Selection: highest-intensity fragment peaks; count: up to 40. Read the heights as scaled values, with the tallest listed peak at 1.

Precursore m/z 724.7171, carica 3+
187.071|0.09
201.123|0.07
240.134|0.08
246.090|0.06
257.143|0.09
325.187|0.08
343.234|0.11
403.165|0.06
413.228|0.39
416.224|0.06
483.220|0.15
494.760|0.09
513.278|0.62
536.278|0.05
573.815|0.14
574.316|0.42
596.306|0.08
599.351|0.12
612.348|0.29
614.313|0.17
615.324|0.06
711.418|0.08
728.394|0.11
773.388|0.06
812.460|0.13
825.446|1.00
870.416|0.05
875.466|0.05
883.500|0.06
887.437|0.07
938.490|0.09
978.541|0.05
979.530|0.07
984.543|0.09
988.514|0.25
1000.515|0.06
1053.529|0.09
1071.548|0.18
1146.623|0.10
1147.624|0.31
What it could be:
1) GTVLC(cam)ELINALYPEGQAPVK: fairly confident
PTMs: carbamidomethylation on C5
Formula: C97H158N24O30S
Calculated monoisotopic mass: 2171.1296 Da
Error: -0.1 ppm
Intensity explained: 46%
Order not shown by the fragments: G1-L7, I8-N9, G15-A17, P18-K20
Labelled peaks:
- y(8), 825.45
- y(8) 2+, 413.23
- y(9), 988.51
- b(10), 1071.55
- internal PEGQA, 483.22
- y(6), 599.35
- y(7), 728.39
- y(3), 343.23
- y(9) 2+, 494.76
- internal EG, 187.07
- b(3)-H2O, 240.13
- internal TV, 201.12
- internal LC(cam)E, 403.17
- b(7), 773.39
- b(9), 1000.52

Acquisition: Organism of origin: Homo sapiens. The spectra were recorded with HCD fragmentation.